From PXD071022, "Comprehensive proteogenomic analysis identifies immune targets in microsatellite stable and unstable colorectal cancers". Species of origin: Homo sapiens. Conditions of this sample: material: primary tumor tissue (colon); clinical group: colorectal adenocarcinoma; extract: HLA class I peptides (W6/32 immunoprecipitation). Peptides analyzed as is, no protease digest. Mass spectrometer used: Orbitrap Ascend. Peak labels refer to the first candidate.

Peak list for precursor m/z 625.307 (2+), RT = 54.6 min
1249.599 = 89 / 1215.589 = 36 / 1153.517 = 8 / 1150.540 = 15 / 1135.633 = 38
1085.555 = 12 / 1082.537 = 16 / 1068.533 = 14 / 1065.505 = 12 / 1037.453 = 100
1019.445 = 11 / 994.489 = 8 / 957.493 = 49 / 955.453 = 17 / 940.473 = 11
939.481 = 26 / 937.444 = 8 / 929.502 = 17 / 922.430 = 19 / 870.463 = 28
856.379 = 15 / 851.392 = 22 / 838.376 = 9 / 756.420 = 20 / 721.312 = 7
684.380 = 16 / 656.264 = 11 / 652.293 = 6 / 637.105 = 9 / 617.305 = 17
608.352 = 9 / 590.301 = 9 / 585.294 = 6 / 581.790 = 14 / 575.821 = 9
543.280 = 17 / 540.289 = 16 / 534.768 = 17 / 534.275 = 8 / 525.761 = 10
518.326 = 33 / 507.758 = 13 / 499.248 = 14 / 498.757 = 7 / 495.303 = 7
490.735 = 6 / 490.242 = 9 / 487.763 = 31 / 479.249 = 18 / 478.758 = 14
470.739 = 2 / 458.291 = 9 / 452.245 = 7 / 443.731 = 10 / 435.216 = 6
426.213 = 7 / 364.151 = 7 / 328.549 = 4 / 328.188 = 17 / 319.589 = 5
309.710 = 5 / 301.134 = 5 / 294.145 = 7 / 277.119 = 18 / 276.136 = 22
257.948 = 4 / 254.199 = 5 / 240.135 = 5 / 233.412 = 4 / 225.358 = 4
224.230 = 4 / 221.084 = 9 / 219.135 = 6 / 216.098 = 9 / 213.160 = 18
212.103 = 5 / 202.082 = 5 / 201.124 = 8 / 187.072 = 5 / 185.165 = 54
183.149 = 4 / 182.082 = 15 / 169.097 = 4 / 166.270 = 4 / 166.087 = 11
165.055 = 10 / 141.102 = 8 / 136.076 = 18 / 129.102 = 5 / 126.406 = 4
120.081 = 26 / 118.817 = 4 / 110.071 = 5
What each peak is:
182.08	y1
851.39	y8
922.43	y9
1037.45	y10
1150.54	y11
213.16	b2
328.19	b3
543.28	b6
955.45	b10
1068.53	b11
534.77	b11^2
1019.45	y10-18
937.44	b10-18
525.76	b11-18^2
185.17	a2
216.10	AGS internal
110.07	imm. H
136.08	imm. Y
Shortlist:
#1 VLDAGSSHTSLY, secure
Mods: none
Molecular formula: C54H84N14O20
Calculated mass: 1248.5986 Da
Backbone bonds with an ion: 7 of 11
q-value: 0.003
Organism: Homo sapiens
Measured neutral mass: 1248.599 Da
Stretches of unproven order: G5-S6, S7-S10